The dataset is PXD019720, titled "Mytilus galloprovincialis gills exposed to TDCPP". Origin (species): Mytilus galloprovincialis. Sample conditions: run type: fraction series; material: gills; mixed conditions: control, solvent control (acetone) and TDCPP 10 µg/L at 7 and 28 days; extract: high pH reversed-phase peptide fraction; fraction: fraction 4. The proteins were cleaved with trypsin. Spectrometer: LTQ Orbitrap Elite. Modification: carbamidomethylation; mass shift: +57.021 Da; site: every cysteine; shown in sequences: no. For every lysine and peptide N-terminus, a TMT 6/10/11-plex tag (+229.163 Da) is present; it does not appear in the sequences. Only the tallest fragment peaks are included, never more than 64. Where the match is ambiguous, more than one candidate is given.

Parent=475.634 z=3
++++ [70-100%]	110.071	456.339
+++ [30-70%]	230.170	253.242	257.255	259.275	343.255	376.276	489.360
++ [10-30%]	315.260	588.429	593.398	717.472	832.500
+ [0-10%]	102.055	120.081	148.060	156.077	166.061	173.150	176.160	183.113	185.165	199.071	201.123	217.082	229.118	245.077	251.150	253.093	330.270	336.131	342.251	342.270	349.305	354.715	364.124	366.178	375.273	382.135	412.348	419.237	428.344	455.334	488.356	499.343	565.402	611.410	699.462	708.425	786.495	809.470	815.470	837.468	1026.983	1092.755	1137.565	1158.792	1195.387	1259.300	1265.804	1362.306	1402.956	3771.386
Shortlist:
#1 ILHN[Deamidated]EVLK: high, 99%
Modified residues: deamidation on N4 | Formula: C60[13C]8H115N13[15N]2O17 | Cleavages seen: 7 of 7 | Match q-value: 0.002 | Precursor neutral mass: 1423.880 Da
Peaks accounted for:
- b2+, 456.339
- H immonium, 110.071
- y2+, 489.360
- b1+, 343.255
- y1+, 376.276
- tag ion, 230.170
- y3+, 588.429
- a1+, 315.260
- y4+, 717.472
- b3+, 593.398
- y5+, 832.500
- a2+, 428.344
- int(HN[Deamidated]), 253.093
- b4+, 708.425
- a3+, 565.402
- b5+, 837.468
- int(N[Deamidated]E), 245.077
- int(N[Deamidated]E-CO), 217.082
- int(EV-CO), 201.123
- y4-H2O+, 699.462
- int(LH), 251.150
- b4++, 354.715
- a5+, 809.470
- int(HN[Deamidated]E), 382.135
- E immonium, 102.055
- int(EV), 229.118
- y5-NH3+, 815.470
- int(LHN[Deamidated]), 366.178
- int(HN[Deamidated]E-H2O), 364.124
- b5++, 419.237